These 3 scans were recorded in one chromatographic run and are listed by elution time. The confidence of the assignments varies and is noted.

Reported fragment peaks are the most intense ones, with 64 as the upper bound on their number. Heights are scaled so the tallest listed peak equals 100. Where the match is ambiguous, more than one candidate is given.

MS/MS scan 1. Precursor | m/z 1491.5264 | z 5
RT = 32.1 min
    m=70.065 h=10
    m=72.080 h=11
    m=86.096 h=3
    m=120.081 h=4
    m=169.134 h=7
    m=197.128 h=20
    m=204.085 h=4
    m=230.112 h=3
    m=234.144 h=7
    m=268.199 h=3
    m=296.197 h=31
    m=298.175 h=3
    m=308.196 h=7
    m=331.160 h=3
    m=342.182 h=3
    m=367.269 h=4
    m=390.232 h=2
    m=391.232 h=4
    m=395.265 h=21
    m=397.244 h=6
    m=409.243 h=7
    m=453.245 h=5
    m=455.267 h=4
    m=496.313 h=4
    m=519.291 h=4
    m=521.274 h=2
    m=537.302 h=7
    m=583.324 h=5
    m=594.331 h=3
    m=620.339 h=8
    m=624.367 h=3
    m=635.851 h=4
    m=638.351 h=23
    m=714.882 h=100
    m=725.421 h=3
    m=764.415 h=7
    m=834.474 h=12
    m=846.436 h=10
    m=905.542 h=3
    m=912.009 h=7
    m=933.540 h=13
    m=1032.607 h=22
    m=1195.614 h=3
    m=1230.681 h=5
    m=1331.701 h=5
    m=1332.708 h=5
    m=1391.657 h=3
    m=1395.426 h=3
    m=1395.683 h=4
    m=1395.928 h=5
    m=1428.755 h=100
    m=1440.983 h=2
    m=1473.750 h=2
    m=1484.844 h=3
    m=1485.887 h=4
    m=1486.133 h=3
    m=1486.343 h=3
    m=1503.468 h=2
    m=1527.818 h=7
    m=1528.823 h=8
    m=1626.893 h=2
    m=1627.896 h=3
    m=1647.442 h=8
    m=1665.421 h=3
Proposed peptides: no peptide assigned

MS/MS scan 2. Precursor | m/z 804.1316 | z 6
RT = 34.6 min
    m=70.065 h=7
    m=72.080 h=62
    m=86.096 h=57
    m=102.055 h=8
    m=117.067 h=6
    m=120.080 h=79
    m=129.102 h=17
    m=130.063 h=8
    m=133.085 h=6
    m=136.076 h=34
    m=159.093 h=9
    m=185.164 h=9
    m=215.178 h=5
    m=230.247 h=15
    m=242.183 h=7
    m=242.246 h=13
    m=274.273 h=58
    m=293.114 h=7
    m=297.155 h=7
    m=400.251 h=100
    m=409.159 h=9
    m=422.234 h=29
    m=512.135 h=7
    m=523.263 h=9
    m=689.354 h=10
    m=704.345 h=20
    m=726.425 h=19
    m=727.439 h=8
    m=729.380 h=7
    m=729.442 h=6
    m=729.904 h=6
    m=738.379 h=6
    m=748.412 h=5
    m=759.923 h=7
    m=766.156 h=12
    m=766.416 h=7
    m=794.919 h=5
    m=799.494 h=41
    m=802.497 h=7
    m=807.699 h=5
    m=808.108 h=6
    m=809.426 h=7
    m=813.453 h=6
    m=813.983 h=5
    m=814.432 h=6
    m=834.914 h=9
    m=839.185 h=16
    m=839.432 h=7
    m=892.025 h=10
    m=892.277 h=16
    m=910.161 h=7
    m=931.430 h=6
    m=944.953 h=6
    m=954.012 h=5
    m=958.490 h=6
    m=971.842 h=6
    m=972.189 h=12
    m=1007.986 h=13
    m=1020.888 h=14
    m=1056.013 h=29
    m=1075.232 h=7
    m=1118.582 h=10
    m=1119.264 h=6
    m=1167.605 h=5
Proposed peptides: not identified

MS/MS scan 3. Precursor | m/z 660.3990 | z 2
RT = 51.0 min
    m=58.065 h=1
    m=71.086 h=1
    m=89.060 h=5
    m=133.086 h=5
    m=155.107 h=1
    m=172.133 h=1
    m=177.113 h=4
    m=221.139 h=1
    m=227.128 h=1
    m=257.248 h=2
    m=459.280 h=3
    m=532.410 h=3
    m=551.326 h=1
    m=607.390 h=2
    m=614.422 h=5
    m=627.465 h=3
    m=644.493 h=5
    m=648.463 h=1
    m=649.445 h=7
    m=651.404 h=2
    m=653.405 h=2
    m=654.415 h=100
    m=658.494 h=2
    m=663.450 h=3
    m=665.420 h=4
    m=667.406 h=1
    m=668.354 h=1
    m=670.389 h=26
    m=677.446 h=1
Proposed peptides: no peptide assigned

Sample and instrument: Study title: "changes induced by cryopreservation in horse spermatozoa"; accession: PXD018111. The sample was taken from Equus caballus. Colloid-centrifuged sperm washed in PBS, lysed in urea/thiourea/C7Bz0 buffer, reduced with DTT, alkylated with IAA, trypsin digested; Agilent 1290 UHPLC on AdvanceBio Peptide Mapping column, Agilent 6550 Q-TOF, positive ESI, auto MS/MS. The sample: material: spermatozoa; method: UHPLC-Q-TOF MS/MS, positive mode. The peptides come from proteins digested with trypsin. Fragmentation mode: CID.